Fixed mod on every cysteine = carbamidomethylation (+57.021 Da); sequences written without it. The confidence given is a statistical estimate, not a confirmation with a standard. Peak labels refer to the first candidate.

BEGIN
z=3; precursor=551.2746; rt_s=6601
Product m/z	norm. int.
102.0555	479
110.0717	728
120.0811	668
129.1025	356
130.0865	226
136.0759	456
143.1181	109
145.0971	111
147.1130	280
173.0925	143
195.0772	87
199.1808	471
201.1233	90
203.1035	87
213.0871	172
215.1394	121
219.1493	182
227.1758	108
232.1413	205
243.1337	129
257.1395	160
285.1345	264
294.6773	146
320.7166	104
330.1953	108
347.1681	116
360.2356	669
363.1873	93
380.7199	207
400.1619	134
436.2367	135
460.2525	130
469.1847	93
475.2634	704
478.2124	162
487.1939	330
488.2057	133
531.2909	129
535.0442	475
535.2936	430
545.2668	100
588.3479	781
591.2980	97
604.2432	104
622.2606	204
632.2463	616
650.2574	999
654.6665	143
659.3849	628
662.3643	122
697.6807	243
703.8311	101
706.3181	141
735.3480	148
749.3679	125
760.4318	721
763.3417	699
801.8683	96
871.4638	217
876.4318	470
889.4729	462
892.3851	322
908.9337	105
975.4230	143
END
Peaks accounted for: y1 (147.1130) | y3 (360.2356) | y4 (475.2634) | y5 (588.3479) | y5++ (294.6773) | y6 (659.3849) | y6++ (330.1953) | y7 (760.4318) | y7++ (380.7199) | y8 (889.4729) | b2 (285.1345) | b3 (400.1619) | b4 (487.1939) | b5 (650.2574) | b6 (763.3417) | b7 (892.3851) | y1-H2O (129.1025) | y1-NH3 (130.0865) | y8-H2O (871.4638) | y8-H2O++ (436.2367) | y13-NH3++ (749.3679) | b4-H2O (469.1847) | b5-H2O (632.2463) | b8-H2O (975.4230) | a2 (257.1395) | a5 (622.2606) | a6 (735.3480) | prec-H2O+++ (545.2668) | internal TA-CO (145.0971) | internal TA (173.0925) | internal IE-CO (215.1394) | internal IE (243.1337) | E immonium (102.0555) | H immonium (110.0717) | F immonium (120.0811) | Y immonium (136.0759)
Candidate sequences:
* HFDSYIETALDGRK, 99%
Mods: none
Chemical formula: C73H110N20O24
Precursor error: +1.1 ppm
Share of listed intensity explained: 72%
Cleavages seen: 11 of 13
Source protein: UDP-glucuronosyltransferase 3A1 (UGT3A1, Q6NUS8)
Location: 92-105

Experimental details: Species sampled: Homo sapiens. Proteins were proteolysed with trypsin. The spectra were recorded with HCD fragmentation.